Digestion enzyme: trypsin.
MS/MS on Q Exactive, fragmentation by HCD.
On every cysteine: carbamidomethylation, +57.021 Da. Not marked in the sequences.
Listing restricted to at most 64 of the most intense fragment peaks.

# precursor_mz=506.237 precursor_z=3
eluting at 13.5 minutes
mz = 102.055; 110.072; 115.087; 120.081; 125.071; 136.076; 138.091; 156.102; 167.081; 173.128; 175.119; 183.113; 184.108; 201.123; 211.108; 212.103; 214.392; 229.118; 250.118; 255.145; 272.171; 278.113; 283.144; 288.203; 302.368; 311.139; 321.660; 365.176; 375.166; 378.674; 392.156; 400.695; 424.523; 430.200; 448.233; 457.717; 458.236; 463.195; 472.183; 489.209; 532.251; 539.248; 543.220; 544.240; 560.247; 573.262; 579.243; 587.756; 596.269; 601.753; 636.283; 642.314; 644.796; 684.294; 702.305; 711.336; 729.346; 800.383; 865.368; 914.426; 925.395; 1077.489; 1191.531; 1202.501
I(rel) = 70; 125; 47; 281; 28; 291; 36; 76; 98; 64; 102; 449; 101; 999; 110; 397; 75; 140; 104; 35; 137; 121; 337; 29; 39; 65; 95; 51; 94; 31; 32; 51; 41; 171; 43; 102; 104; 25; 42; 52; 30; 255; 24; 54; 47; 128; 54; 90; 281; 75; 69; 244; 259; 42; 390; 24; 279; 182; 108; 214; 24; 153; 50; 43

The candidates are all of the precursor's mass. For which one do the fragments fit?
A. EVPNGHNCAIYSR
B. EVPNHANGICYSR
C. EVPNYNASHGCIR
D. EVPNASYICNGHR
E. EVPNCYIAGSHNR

C, which is EVPNYNASHGCIR.

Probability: 0.99
Ions assigned: y1 +R 175.12; y2 +I 288.20; y3 +C 448.23; y5 +HG 642.31; y5++ 321.66; y6 +S 729.35; y6++ 365.18; y7 +A 800.38; y7++ 400.70; y8 +N 914.43; y8++ 457.72; y9 +Y 1077.49; y9++ 539.25; y10 +N 1191.53; y10++ 596.27; y11++ +P 644.80; y11+++ 430.20; b2 +EV 229.12; y6-H2O 711.34; y10-NH3++ 587.76; y11-NH3++ 636.28; b2-H2O 211.11; a1 102.06; a2 201.12; PN-CO internal 184.11; PN internal 212.10; NY-CO internal 250.12; NY internal 278.11; PNY internal 375.17; NYN internal 392.16; NYNA internal 463.20; PNYN internal 489.21; PNYNA internal 560.25; immonium H 110.07; immonium Y 136.08